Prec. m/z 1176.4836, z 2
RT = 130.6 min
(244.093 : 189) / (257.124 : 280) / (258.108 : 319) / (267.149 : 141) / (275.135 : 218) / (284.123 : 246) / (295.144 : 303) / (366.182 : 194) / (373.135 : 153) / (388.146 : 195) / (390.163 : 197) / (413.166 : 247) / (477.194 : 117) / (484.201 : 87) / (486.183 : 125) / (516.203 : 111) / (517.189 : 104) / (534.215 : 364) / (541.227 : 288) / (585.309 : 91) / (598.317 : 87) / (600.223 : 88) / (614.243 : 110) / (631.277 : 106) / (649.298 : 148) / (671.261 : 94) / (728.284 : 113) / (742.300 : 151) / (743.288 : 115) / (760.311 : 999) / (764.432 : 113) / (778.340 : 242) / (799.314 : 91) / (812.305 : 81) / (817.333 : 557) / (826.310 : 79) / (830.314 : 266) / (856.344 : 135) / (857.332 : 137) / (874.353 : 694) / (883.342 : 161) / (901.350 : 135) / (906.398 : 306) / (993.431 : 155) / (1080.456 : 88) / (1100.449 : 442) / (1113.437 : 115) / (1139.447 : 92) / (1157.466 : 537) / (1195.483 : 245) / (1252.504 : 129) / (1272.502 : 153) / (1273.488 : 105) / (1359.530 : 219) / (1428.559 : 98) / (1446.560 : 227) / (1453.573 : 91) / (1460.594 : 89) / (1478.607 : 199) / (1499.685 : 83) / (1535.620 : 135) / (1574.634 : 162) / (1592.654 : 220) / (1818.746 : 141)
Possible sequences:
#1 FFAPDAEQSSDGPEGGPEGSDQQ 0.99
Modified residues: none | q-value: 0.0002 | Stretches of unproven order: P4-A6, P13-E14, P17-E18
Peak identities:
y2	275.135
y3	390.163
y4	477.194
y5	534.215
y7	760.311
y8	817.333
y9	874.353
y11	1100.449
y12	1157.466
y13	1272.502
y14	1359.530
y15	1446.560
b2	295.144
b3	366.182
b6	649.298
b7	778.340
b8	906.398
b9	993.431
b10	1080.456
b11	1195.483
b12	1252.504
b14	1478.607
b15	1535.620
b16	1592.654
b18	1818.746
y2-H2O	257.124
y2-NH3	258.108
y3-NH3	373.135
y5-H2O	516.203
y5-NH3	517.189
y7-H2O	742.300
y7-NH3	743.288
y8-H2O	799.314
y9-H2O	856.344
y9-NH3	857.332
y15-H2O	1428.559
b14-H2O	1460.594
a2	267.149
int(DQ)	244.093
int(APD)	284.123
int(GSDQ)	388.146
int(PDAE)	413.166
int(PEGSD)	486.183
int(PDAEQ)	541.227
int(PEGSDQ)	614.243

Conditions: Digestion of the proteins employed trypsin. The measurements used Q Exactive as the mass spectrometer and HCD for fragmentation.